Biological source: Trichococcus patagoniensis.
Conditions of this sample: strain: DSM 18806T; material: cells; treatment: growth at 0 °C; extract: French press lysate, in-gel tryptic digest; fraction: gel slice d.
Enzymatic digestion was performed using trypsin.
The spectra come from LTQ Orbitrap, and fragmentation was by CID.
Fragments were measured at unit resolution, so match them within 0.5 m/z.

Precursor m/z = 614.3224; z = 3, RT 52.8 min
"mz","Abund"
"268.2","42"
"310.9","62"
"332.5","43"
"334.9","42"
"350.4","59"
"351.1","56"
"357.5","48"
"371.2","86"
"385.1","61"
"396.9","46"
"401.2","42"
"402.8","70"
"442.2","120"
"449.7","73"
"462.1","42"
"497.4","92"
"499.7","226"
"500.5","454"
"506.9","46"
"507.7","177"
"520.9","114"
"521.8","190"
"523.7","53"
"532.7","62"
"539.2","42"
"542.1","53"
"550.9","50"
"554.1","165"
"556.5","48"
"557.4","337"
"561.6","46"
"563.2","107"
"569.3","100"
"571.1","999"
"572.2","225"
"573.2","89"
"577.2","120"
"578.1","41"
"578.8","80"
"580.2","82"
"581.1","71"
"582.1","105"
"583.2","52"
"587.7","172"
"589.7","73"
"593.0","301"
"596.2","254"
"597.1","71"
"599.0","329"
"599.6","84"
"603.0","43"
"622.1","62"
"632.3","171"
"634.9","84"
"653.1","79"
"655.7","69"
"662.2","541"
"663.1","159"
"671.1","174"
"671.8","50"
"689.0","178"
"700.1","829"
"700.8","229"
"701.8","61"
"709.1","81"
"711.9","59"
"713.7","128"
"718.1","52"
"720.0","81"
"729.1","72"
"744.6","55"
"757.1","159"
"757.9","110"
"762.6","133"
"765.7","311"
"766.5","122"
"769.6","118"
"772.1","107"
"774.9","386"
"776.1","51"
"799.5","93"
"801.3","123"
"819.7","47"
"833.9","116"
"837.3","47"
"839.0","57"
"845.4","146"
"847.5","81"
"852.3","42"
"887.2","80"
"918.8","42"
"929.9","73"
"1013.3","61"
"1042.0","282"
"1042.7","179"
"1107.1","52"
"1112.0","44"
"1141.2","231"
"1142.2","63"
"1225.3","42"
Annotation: 385.1: y3 | 500.5: y4 | 599.0: y5 | 799.5: y7 | 520.9: y9++ | 634.9: y11++ | 765.7: y13++ | 847.5: y14++ | 310.9: b2 | 801.3: b6 | 521.8: b8++ | 571.1: b9++ | 833.9: b14++ | 720.0: b12-H2O++
Likeliest peptide: M[Oxidation]YDFLDKLVTVS[Formyl]LPR
Reliability: probable
Modified residues: oxidation on M1 and formylation on S12 | Chemical formula: C84H133N19O25S | Explained intensity: 24% | Protein match: Large ribosomal subunit protein uL5 (rplE, A0A2T5IP92) | Location: 96-110 | Observed mass: 1839.945 Da